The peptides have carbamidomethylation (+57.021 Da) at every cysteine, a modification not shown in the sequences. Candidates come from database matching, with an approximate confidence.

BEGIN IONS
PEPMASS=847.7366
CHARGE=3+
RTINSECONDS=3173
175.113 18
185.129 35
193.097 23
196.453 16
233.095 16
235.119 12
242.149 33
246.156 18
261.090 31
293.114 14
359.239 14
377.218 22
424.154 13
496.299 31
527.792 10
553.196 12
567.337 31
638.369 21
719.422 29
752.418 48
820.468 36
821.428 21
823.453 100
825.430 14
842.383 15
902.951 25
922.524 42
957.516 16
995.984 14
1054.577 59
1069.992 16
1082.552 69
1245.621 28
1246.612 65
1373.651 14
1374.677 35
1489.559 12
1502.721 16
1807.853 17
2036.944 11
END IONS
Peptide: LAGYTNDGTFQQYCVANAAHLAR, probability 0.99
Mods: only the fixed ones; Elemental formula: C110H165N33O35S; Precursor error: +0.5 ppm; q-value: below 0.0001; From protein: alcohol dehydrogenase (SMACR_05994, A0A8S8ZUQ5); Location: 120-142; Stretches of unproven order: L1-A2, Y4-Q12, A22-R23
Assignments:
185.13 → b2
242.15 → b3
246.16 → y2
359.24 → y3
496.30 → y4
567.34 → y5
638.37 → y6
752.42 → y7
823.45 → y8
922.52 → y9
1082.55 → y10
1245.62 → y11

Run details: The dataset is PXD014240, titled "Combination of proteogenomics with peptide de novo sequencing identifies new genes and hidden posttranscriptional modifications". The biological material was derived from Sordaria macrospora. Conditions of this sample: strain: R19027 (wild type); genotype: wild type; genome: PRJNA391581; material: mycelium; time: 7 days; medium: BMM liquid medium; method: trypsin digestion, pH 8. The proteins had been digested by trypsin.